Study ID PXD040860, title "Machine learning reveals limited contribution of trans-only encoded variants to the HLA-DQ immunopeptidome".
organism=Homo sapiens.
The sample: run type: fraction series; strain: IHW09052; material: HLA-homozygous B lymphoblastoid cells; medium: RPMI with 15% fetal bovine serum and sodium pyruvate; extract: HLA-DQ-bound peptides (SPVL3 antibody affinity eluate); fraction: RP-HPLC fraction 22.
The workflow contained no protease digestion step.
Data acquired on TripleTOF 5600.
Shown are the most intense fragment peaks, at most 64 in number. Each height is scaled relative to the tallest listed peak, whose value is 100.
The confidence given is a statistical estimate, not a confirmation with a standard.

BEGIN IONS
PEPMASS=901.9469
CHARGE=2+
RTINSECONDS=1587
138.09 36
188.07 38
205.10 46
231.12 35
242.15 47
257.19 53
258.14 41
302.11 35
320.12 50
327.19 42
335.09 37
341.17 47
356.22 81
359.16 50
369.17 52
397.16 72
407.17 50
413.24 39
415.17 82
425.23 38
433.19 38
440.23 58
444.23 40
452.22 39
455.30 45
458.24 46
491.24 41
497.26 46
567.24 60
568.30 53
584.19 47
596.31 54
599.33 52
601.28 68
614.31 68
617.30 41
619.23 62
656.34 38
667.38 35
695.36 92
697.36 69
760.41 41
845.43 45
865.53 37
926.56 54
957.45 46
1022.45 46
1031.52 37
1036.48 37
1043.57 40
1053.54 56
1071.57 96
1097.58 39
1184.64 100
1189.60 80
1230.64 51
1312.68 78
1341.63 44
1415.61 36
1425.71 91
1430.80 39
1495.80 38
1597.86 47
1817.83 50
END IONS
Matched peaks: 205.10 [y1] | 320.12 [y2] | 845.43 [y7] | 1189.60 [y11] | 614.31 [b6] | 1071.57 [b11] | 1184.64 [b12] | 302.11 [y2-H2O] | 369.17 [b3-H2O] | 596.31 [b6-H2O] | 695.36 [b7-H2O] | 1053.54 [b11-H2O] | 1043.57 [a11]
Hits:
1. EEKAGVVSTGLIQNGDW - 90%
Elemental formula: C78H123N21O28 | Theoretical neutral mass: 1801.8846 Da | Matched intensity: 25% | Backbone bonds with an ion: 6 of 16 | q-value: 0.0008 | Measured neutral mass: 1801.879 Da